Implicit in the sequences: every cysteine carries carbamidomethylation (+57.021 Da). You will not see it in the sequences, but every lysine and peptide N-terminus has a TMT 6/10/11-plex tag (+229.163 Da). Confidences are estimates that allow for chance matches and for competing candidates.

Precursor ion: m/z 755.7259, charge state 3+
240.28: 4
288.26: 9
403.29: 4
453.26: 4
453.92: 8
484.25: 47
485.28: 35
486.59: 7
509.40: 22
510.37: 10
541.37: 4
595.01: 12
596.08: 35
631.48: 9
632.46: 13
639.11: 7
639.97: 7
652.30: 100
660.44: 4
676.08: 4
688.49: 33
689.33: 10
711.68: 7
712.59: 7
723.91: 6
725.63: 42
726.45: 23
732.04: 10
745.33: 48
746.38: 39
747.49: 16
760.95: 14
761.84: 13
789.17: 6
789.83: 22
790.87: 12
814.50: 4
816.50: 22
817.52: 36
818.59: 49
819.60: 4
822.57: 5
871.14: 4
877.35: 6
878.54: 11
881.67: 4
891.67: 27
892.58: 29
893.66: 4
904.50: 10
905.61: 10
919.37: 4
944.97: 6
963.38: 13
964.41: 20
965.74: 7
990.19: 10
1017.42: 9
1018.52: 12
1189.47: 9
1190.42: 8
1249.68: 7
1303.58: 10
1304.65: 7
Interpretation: GGNT[+79.9663]PPALGDLFAGGFPVLR
Match probability: 99%
Elemental formula: C98[13C]4H159N25[15N]O30P
Calculated monoisotopic mass: 2264.1558 Da
Mass error: +0.0 ppm
Share of listed intensity explained: 56%
Bond coverage: 12 of 19
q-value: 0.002
Protein: WAS/WASL-interacting protein family member 3 (Wipf3, P0C7L0)
Species: Mus musculus
Observed mass: 2264.156 Da
Residues the ladder does not order: G2-T4, P5-L8, P17-V18, L19-R20
Peak identities:
240.28: 4 "unassigned"
288.26: 9 "y2"
403.29: 4 "unassigned"
453.26: 4 "unassigned"
453.92: 8 "unassigned"
484.25: 47 "y4"
485.28: 35 "unassigned"
486.59: 7 "unassigned"
509.40: 22 "b8(2+)"
510.37: 10 "unassigned"
541.37: 4 "b4-H3PO4"
595.01: 12 "unassigned"
596.08: 35 "y11(2+)"
631.48: 9 "y5"
632.46: 13 "unassigned"
639.11: 7 "b4"
639.97: 7 "unassigned"
652.30: 100 "b11(2+)"
660.44: 4 "unassigned"
676.08: 4 "unassigned"
688.49: 33 "y6"
689.33: 10 "y6 M+1"
711.68: 7 "b13-H3PO4(2+)"
712.59: 7 "unassigned"
723.91: 6 "unassigned"
725.63: 42 "b12(2+)"
726.45: 23 "unassigned"
732.04: 10 "unassigned"
745.33: 48 "y7"
746.38: 39 "unassigned"
747.49: 16 "unassigned"
760.95: 14 "b13(2+)"
761.84: 13 "unassigned"
789.17: 6 "unassigned"
789.83: 22 "b14(2+)"
790.87: 12 "unassigned"
814.50: 4 "unassigned"
816.50: 22 "y8"
817.52: 36 "b15(2+)"
818.59: 49 "unassigned"
819.60: 4 "unassigned"
822.57: 5 "unassigned"
871.14: 4 "unassigned"
877.35: 6 "unassigned"
878.54: 11 "unassigned"
881.67: 4 "unassigned"
891.67: 27 "b16(2+)"
892.58: 29 "unassigned"
893.66: 4 "unassigned"
904.50: 10 "y17(2+) or b7"
905.61: 10 "unassigned"
919.37: 4 "b8-H3PO4"
944.97: 6 "unassigned"
963.38: 13 "y9"
964.41: 20 "unassigned"
965.74: 7 "unassigned"
990.19: 10 "y19(2+)"
1017.42: 9 "b8"
1018.52: 12 "unassigned"
1189.47: 9 "b10"
1190.42: 8 "b10 M+1"
1249.68: 7 "unassigned"
1303.58: 10 "unassigned"
1304.65: 7 "unassigned"

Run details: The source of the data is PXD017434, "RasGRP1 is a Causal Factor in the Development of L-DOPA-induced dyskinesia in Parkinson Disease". The origin of the sample is Mus musculus. Sample conditions: material: striatum; treatment: L-DOPA; extract: phosphopeptide enrichment (Fe-NTA). Protease for the digest: trypsin. Instrument used: Orbitrap Fusion. Fragmentation used: CID. MS2 resolution: low (0.5 m/z tolerance).